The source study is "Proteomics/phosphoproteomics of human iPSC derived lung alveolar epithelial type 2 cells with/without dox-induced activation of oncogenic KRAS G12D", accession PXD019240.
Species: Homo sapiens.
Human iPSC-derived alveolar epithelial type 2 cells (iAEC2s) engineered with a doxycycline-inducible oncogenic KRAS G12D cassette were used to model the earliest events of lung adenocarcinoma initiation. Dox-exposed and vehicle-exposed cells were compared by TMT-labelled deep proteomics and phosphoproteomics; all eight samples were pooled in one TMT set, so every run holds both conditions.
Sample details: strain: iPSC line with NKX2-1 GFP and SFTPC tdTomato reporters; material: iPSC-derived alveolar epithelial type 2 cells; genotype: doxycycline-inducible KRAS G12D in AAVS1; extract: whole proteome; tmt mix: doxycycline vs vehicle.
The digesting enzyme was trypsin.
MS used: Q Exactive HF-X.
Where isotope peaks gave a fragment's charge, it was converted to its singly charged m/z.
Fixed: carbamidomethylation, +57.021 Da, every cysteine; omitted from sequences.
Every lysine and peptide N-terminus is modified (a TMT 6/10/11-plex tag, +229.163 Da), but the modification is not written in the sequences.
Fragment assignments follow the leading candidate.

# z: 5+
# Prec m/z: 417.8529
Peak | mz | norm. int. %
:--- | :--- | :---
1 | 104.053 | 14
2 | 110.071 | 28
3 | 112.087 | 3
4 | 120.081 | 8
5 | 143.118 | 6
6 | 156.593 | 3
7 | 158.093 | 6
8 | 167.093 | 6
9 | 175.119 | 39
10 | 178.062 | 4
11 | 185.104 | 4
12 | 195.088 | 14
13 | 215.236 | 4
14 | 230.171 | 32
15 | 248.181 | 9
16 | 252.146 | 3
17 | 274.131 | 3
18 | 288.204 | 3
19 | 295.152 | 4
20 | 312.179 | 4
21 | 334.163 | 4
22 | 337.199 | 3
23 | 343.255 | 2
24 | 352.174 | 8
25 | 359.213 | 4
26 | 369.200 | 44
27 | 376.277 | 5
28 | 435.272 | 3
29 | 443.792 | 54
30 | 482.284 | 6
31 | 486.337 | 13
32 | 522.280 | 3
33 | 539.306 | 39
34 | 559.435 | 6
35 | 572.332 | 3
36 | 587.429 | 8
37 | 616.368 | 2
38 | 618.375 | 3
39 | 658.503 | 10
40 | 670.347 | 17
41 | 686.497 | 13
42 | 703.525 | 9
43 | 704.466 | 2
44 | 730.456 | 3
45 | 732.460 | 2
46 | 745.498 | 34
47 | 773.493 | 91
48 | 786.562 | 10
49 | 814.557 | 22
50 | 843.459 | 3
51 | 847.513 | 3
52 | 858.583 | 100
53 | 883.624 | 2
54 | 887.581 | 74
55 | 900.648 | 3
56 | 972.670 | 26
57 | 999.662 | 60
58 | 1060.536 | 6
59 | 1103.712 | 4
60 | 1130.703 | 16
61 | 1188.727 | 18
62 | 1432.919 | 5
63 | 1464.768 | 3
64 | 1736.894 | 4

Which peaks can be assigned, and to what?
y1 = 175.119, tag ion = 230.171, imm H = 110.071, b3 = 814.557, b2 = 686.497, a3 = 786.562, a2 = 658.503, b1 = 587.429, imm F = 120.081, y1-NH3 = 158.093, a1 = 559.435, y4 = 572.332, y6 = 843.459, y2 = 288.204, imm R-NH3 = 112.087, y3 = 435.272

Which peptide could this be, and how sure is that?
- KVQLVTDRDHFIR | very high, 99%

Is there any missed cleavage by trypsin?
Yes: after K1 and R8 (2 in all).

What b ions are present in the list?
b1, b2 and b3.

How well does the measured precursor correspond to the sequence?
By calculation the m/z is 417.8525, which means an error of +1.0 ppm.

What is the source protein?
Transmembrane prolyl 4-hydroxylase (P4HTM, Q9NXG6), residues 124 to 136.